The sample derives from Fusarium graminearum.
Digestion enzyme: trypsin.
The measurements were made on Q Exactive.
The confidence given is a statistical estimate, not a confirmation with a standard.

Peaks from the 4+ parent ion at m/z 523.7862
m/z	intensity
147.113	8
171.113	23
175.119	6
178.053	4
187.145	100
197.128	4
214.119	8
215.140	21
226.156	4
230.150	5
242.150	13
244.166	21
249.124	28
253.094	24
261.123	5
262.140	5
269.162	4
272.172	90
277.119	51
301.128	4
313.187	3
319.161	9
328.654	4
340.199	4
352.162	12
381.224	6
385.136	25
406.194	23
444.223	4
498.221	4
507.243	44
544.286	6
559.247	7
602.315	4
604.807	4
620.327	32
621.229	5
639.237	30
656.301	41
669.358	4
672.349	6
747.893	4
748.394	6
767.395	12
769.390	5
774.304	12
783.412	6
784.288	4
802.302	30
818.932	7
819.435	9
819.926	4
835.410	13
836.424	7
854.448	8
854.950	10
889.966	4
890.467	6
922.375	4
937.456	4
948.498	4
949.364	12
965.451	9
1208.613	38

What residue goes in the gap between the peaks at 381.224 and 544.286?
A gap of 163.062 fits tyrosine (Y), residue mass 163.063.

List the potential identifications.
{"TIVAAAAGTKPYIYQYHPK": "99%"}

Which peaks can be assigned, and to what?
147.11 (y1), 187.15 (a2), 197.13 (b2-H2O), 214.12 (internal AAA), 215.14 (b2), 226.16 (y2-H2O), 242.15 (internal VAA), 244.17 (y2), 313.19 (internal VAAA), 381.22 (y3), 544.29 (y4), 604.81 (y9 2+), 672.35 (y5), 747.89 (y12 2+), 748.39 (y12 2+ M+1), 783.41 (y13 2+), 818.93 (y14 2+), 819.44 (y14 2+ M+1), 835.41 (y6), 854.45 (y15 2+), 854.95 (y15 2+ M+1), 889.97 (y16 2+), 890.47 (y16 2+ M+1), 948.50 (y7), 1208.61 (y9)

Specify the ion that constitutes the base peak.
At m/z 187.145 the ion is a2, which denotes the first 2 residues (TI), charge 1+, minus CO.

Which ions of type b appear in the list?
b2.

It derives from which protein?
Ceramide-binding protein SVF1 (SVF1, Q4ICI6, Gibberella zeae), residues 333 to 351.